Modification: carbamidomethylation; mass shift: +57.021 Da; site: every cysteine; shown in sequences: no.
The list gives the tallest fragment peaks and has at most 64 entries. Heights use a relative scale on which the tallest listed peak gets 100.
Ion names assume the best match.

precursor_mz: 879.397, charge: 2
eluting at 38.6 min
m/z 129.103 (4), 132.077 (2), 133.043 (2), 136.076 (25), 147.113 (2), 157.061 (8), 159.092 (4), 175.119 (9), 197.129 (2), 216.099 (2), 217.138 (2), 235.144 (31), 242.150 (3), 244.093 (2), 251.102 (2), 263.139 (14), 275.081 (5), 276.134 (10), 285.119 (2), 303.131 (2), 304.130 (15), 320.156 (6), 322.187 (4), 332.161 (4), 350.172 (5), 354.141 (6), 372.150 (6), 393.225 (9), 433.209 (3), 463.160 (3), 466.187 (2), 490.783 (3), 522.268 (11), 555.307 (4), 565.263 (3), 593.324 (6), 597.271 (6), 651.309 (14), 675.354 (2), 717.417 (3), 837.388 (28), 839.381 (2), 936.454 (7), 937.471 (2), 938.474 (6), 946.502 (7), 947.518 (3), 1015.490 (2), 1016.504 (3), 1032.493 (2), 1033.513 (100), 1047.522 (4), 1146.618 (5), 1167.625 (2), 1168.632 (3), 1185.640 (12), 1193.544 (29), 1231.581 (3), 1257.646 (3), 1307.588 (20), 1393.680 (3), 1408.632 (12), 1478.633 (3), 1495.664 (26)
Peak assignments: 175.119 -> y1; 322.187 -> y2; 393.225 -> y3; 522.268 -> y4; 651.309 -> y5; 837.388 -> y6; 936.454 -> y7; 1033.513 -> y8; 1193.544 -> y9; 597.271 -> y9^2; 1307.588 -> y10; 1408.632 -> y11; 1495.664 -> y12; 263.139 -> b2; 350.172 -> b3; 565.263 -> b5; 1478.633 -> y12-NH3; 332.161 -> b3-H2O; 433.209 -> b4-H2O; 235.144 -> a2; 197.129 -> int. PV; 216.099 -> int. TN; 251.102 -> int. YS; 275.081 -> int. NC; 285.119 -> int. STN-H2O; 303.131 -> int. STN; 463.160 -> int. STNC; 133.043 -> Imm-C(cam); 136.076 -> Imm-Y; 159.092 -> Imm-W
Peptide call: VYSTNCPVWEEAFR [secure]
Theoretical neutral mass: 1756.7879 Da | Cleavages seen: 12 of 13 | Protein: Extended synaptotagmin-1 (ESYT1, Q9BSJ8) | Position in protein: 517-530 | Organism: Homo sapiens | Precursor neutral mass: 1756.779 Da | Order not shown by the fragments: V1-Y2

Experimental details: The sample under study is from Homo sapiens. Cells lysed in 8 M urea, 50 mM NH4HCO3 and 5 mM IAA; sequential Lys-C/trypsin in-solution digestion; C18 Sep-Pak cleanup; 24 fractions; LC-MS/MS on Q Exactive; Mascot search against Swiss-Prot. The sample: run type: fraction series; strain: MHCC97H; material: cells; health: hepatocellular carcinoma; method: Q Exactive, data-dependent LC-MS/MS; fraction: fraction 8. The fragments were produced by HCD.